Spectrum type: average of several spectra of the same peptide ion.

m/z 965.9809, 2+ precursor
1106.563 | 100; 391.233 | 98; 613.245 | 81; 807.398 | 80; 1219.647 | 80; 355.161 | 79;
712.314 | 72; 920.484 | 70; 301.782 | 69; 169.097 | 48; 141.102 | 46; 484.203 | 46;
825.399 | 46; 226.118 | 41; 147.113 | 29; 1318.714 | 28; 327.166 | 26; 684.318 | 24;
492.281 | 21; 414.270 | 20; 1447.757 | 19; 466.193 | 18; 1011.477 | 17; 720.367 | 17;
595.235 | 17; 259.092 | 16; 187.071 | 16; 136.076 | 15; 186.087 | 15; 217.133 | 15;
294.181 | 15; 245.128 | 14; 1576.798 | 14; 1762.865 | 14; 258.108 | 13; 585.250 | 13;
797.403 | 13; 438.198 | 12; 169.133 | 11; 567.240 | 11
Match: PAGEEEVLWLSNNTPFK
P(correct): 99%
Other candidates: none
Theoretical neutral mass: 1929.9472 Da; Bonds covered: 14 of 16; Source protein: Putative glucose-6-phosphate 1-epimerase (yeaD, P39173); Position in protein: 52-68; Protein's organism: Escherichia coli; Order not fixed by the main ion series: P1-A2
Explained peaks:
1106.563 | 100 [y(9)]; 391.233 | 98 [y(3)]; 613.245 | 81 [b(6)]; 807.398 | 80 [y(7)]; 1219.647 | 80 [y(10)]; 355.161 | 79 [b(4)];
712.314 | 72 [b(7)]; 920.484 | 70 [y(8)]; 301.782 | 69 [unassigned]; 169.097 | 48 [b(2)]; 141.102 | 46 [a(2)]; 484.203 | 46 [b(5)];
825.399 | 46 [b(8)]; 226.118 | 41 [b(3)]; 147.113 | 29 [y(1)]; 1318.714 | 28 [y(11)]; 327.166 | 26 [a(4)]; 684.318 | 24 [a(7)];
492.281 | 21 [y(4)]; 414.270 | 20 [unassigned]; 1447.757 | 19 [y(12)]; 466.193 | 18 [b(5)-18]; 1011.477 | 17 [b(9)]; 720.367 | 17 [y(6)];
595.235 | 17 [b(6)-18]; 259.092 | 16 [internal EE]; 187.071 | 16 [internal GE]; 136.076 | 15 [unassigned]; 186.087 | 15 [unassigned]; 217.133 | 15 [internal PF-28];
294.181 | 15 [y(2)]; 245.128 | 14 [internal PF]; 1576.798 | 14 [y(13)]; 1762.865 | 14 [y(15)]; 258.108 | 13 [internal AGE]; 585.250 | 13 [a(6)];
797.403 | 13 [a(8)]; 438.198 | 12 [unassigned]; 169.133 | 11 [unassigned]; 567.240 | 11 [unassigned]

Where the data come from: Taxon: Escherichia coli. Fragmentation used: HCD.